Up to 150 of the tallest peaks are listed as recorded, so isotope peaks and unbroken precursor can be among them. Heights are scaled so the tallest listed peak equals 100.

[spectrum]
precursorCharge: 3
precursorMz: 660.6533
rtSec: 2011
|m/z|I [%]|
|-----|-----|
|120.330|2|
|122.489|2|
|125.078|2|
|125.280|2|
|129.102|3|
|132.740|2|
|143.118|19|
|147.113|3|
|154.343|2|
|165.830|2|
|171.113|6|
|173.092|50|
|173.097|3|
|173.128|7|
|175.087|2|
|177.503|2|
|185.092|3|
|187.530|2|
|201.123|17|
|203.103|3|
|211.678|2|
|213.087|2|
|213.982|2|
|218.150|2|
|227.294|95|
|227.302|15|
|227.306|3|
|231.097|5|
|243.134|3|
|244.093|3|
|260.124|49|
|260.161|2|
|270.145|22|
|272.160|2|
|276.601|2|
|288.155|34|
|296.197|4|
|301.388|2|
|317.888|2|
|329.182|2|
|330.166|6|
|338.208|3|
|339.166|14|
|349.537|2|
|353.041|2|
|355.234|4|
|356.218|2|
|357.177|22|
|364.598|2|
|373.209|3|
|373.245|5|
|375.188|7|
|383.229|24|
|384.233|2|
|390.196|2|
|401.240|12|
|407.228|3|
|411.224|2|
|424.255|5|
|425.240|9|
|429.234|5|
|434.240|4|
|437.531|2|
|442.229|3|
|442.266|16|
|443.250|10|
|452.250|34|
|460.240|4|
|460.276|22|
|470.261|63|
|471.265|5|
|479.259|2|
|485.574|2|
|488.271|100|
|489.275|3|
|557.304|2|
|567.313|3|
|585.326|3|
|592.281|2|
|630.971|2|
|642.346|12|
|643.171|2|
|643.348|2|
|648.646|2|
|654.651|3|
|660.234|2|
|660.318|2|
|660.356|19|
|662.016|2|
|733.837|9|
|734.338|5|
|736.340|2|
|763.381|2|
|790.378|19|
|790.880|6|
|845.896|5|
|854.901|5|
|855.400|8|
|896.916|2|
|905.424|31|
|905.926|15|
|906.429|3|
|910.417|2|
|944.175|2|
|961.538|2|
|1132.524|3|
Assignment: AVTELGRPDAEYW(ox)NSQK
Confidence: very low, 15%
Alternative assignments: AVTELGRP(ox)DAEYWNSQK (very low, 15%); anything else (moderate, 70%)
Localization is not certain.
Peak annotations, taking the likeliest candidate:
m/z 147.113: y1
m/z 733.837: y12^2+
m/z 790.378: y13^2+
m/z 854.901: y14^2+
m/z 905.424: y15^2+
m/z 171.113: b2
m/z 272.160: b3
m/z 129.102: y1-18
m/z 173.092: y3-17^2+
m/z 845.896: y14-18^2+
m/z 896.916: y15-17^2+
m/z 143.118: a2
m/z 654.651: prec-18^3+
m/z 734.338: y12^2+ 13C
m/z 790.880: y13^2+ 13C
m/z 855.400: y14^2+ 13C
m/z 905.926: y15^2+ 13C
m/z 906.429: y15^2+ 13C2

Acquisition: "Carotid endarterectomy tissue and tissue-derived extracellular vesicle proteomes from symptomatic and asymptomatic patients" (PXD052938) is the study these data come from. Source organism: Homo sapiens. Enzyme: trypsin. Note that the data were acquired on Orbitrap Exploris 480 with HCD fragmentation.